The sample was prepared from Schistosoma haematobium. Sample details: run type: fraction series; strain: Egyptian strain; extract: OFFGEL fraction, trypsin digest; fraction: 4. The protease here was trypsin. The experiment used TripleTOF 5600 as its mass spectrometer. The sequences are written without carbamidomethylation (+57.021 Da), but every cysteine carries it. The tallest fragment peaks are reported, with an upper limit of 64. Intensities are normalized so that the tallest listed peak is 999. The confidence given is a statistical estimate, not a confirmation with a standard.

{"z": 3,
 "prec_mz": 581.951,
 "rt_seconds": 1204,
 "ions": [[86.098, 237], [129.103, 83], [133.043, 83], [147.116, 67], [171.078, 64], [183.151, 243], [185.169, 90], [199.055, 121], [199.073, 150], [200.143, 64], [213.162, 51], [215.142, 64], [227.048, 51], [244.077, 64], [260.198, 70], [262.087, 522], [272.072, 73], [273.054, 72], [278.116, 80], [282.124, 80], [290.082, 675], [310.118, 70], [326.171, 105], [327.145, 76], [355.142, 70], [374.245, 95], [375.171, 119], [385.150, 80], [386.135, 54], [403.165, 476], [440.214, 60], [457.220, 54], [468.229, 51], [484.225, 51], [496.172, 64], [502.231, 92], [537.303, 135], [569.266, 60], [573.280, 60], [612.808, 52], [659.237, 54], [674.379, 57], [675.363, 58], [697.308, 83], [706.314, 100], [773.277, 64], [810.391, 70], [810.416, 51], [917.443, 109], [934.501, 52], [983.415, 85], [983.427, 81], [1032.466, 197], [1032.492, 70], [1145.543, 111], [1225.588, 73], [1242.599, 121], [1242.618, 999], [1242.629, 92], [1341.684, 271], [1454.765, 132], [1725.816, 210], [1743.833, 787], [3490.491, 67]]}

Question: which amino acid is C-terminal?
The residue is lysine (K).

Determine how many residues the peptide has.
14 residues long.

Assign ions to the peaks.
260.198 y2 +IK | 374.245 y3 +N | 537.303 y4 +Y | 917.443 y7 +NEH | 1032.466 y8 +D | 1145.543 y9 +I | 573.280 y9^2+ | 1242.618 y10 +P | 1341.684 y11 +V | 1454.765 y12 +I | 290.082 b2 +CE | 403.165 b3 +I | 502.231 b4 +V | 129.103 y1-18 | 1225.588 y10-17 | 612.808 y10-18^2+ | 272.072 b2-18 | 385.150 b3-18 | 484.225 b4-18 | 133.043 a1 | 262.087 a2 | 375.171 a3 | 1743.833 precursor | 278.116 int. YN | 326.171 int. PID | 440.214 int. PIDN | 706.314 int. PIDNEH | 86.098 imm. L/I

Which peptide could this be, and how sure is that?
CEIVPIDNEHYNIK - 99%

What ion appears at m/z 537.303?
What appears at m/z 537.303 is y4, namely the last 4 residues (YNIK), charge 1+.